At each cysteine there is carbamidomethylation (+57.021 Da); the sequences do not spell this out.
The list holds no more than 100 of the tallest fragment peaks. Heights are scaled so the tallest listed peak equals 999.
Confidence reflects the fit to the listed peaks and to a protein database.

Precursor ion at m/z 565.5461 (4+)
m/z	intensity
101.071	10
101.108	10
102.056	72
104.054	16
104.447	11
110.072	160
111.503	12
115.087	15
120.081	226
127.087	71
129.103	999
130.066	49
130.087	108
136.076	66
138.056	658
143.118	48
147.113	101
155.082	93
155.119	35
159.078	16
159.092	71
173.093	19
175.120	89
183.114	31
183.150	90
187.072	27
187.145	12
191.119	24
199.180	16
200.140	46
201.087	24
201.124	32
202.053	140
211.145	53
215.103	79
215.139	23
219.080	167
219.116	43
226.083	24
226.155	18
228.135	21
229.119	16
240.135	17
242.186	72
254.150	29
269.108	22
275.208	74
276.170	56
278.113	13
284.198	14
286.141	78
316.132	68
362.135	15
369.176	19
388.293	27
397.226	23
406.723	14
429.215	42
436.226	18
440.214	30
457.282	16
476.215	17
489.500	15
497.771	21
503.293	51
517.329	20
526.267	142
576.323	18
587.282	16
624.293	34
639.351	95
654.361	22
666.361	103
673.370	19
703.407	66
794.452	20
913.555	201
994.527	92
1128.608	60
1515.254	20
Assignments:
Imm-K: 101.108
Imm-E: 102.056
Imm-M: 104.054
Imm-H: 110.072
Imm-Y: 136.076
y1: 175.120
y2: 276.170
b4: 436.226
y8²⁺: 497.771
y4: 503.293
b6: 624.293
y5: 666.361
y6: 794.452
y8: 994.527
Top hit: ANIHMGITAENIAEKYNITR
Probability: 0.90
Runners-up: -
Monoisotopic mass: 2258.1478 Da
Intensity explained: 15%
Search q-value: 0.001
Observed mass: 2258.155 Da

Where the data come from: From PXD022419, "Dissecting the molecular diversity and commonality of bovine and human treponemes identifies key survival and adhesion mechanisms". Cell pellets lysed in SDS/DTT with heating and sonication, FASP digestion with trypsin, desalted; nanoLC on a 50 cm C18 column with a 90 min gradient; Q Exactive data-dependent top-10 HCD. Recorded for this sample: material: cell pellet. Digested with trypsin. Instrument | Q Exactive.